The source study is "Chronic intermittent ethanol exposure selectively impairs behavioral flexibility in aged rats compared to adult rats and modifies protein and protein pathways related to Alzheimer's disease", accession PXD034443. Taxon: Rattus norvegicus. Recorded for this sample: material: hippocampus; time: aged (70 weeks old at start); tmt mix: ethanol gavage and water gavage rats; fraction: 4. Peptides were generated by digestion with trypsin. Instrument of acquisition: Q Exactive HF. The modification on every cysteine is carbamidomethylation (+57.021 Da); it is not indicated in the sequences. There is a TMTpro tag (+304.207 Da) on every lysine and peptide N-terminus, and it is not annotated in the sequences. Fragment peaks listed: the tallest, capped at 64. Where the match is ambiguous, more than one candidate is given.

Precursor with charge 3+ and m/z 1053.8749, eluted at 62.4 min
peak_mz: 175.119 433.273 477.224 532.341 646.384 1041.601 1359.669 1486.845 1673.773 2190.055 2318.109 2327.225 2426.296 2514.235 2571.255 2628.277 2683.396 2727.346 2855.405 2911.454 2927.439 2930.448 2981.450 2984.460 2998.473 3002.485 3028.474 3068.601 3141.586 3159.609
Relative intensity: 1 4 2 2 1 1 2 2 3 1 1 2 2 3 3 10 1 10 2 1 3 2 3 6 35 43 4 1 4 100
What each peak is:
- 3159.609: precursor
- 2628.277: y26
- 2727.346: y27
- 433.273: b1
- 1673.773: y16
- 2571.255: y25
- 2514.235: y24
- 532.341: b2
- 1486.845: b12
- 477.224: y4
- 2327.225: b21
- 1359.669: y13
- 2426.296: b22
- 2683.396: b24
- 1041.601: b8
- 646.384: b4
- 175.119: y1
- 2190.055: y21
- 2318.109: y22
Call: QVGGPVQAAAFRPGCPASSLAVQEAACR (prob. 90%)
Mods: only the fixed ones | Monoisotopic mass: 3158.6038 Da | Error: -0.3 ppm | Bond coverage: 13 of 27 | Source protein: Similar to human chromosome 2 open reading frame 72 (C9h2orf72, D4A6R4) | Organism: Rattus norvegicus | Precursor neutral mass: 3158.603 Da | Residues the ladder does not order: P5-V6, A9-R12, P13-C15, P16-A21, Q23-E24, A25-C27